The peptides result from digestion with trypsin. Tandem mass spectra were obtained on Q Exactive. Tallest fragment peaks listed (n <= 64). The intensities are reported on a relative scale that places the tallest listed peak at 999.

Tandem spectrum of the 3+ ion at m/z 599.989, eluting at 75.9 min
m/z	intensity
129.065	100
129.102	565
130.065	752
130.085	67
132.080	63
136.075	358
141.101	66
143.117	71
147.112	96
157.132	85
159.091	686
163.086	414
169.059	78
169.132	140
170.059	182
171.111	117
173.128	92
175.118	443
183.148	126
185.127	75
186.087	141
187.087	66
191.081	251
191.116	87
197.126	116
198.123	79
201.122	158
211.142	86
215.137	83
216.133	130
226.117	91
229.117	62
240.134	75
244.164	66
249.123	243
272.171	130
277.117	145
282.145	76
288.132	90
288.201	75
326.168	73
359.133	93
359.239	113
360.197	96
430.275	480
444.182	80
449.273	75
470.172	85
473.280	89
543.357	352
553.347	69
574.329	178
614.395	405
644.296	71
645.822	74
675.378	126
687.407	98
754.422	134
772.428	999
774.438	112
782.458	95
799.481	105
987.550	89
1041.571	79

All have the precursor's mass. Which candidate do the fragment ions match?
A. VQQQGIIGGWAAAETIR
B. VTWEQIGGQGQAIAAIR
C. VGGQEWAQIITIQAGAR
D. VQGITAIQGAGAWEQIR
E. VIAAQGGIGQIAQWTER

Candidate B.

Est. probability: 99%
What each peak is:
159.09 W immonium
173.13 a2+
175.12 y1+
201.12 b2+
288.20 y2+
359.24 y3+
430.28 y4+
444.18 internal-WEQ
543.36 y5+
614.40 y6+
644.30 b5+
782.46 y8-NH3+
799.48 y8+
1041.57 y11+